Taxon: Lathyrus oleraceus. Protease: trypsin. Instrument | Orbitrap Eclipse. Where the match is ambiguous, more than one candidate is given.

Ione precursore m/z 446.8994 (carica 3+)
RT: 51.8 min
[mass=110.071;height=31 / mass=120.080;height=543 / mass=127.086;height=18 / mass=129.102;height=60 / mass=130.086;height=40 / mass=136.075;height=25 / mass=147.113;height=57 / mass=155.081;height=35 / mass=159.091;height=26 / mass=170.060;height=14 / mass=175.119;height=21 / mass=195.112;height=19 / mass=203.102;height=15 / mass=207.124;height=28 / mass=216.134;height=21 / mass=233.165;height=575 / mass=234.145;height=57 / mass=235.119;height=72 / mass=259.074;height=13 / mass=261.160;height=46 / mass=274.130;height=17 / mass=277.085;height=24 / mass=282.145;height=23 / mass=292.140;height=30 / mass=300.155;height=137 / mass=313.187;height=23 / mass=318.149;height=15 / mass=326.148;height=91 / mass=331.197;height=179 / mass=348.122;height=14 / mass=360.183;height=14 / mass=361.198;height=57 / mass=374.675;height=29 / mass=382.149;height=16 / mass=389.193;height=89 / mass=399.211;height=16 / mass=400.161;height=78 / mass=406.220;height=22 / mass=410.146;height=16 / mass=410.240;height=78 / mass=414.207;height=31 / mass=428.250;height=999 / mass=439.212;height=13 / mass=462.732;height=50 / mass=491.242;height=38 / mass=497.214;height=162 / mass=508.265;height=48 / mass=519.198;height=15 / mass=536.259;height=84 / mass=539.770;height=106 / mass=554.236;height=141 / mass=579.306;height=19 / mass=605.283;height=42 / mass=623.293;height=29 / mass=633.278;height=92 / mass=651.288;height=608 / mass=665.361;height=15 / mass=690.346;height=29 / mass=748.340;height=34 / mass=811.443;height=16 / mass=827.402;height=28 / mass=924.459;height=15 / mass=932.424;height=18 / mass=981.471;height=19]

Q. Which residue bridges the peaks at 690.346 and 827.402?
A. The residue mass of histidine (H) is 137.059, which matches the gap of 137.056.

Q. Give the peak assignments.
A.
428.250  y4
651.288  int(PGPHFD)
233.165  a2
120.080  Imm-F
331.197  y3
497.214  int(PHFD)
539.770  y10^2
389.193  int(PGPH)
536.259  int(PGPHF)
410.240  y4-H2O
400.161  int(HFD)
235.119  int(PH)
129.102  y1-H2O
147.113  y1
234.145  y2
462.732  y8^2
261.160  b2
130.086  y1-NH3
491.242  y9^2
155.081  int(PG)
110.071  Imm-H
414.207  y7^2
292.140  int(GPH)
690.346  y6
827.402  y7
207.124  int(PH-CO)
282.145  int(PPS)
313.187  y3-H2O
216.134  y2-H2O
981.471  y9
195.112  int(PP)
127.086  int(PG-CO)
924.459  y8
360.183  y10^3
439.212  int(GPHF)

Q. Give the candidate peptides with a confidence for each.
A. FIPGPHFDPPSK [almost certain]